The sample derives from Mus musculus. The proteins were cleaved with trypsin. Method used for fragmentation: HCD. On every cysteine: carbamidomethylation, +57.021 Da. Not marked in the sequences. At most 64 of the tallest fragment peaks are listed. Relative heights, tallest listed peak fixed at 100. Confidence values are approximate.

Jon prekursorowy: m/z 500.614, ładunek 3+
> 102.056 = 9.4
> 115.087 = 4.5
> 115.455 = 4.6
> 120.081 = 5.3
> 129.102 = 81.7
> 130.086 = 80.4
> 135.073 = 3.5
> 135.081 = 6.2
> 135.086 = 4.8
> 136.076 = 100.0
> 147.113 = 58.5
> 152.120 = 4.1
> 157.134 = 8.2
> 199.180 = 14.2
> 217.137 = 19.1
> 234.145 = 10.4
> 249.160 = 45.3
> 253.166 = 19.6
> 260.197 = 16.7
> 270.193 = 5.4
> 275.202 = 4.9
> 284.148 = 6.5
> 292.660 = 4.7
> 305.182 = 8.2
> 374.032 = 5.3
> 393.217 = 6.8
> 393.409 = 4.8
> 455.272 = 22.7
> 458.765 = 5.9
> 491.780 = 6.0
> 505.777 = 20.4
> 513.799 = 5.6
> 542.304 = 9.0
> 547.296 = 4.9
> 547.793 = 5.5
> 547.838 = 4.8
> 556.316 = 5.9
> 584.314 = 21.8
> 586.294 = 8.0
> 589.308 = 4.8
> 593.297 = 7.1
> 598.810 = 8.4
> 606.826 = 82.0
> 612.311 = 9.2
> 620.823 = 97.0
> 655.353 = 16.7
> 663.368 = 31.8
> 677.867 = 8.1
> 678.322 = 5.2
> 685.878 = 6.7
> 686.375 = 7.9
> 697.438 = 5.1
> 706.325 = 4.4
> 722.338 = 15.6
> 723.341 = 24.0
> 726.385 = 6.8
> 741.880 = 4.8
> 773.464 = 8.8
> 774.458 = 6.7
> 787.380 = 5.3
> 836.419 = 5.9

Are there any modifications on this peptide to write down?
Negative.

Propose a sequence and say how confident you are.
LRGQEAAQRTELK (prob. 99%)

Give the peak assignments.
102.056: immonium E
129.102: y1-18
130.086: y1-17
147.113: y1
253.166: b2-17
260.197: y2
270.193: b2
284.148: b5-17(2+)
292.660: b5(2+)
455.272: b4
458.765: y8(2+)
505.777: b9(2+)
547.296: b10-18(2+)
547.793: b10-17(2+)
584.314: b5
606.826: y11-18(2+)
612.311: b11-17(2+)
620.823: b11(2+)
655.353: b6
726.385: b7

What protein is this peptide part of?
Nuclear mitotic apparatus protein 1 (Numa1, E9Q7G0), residues 1056 to 1068.

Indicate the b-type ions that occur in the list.
b2, b4, b5, b6, b7, b9 and b11.

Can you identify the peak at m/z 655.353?
Ion: b6. m/z: 655.353. Corresponds to the first 6 residues (LRGQEA), charge 1+.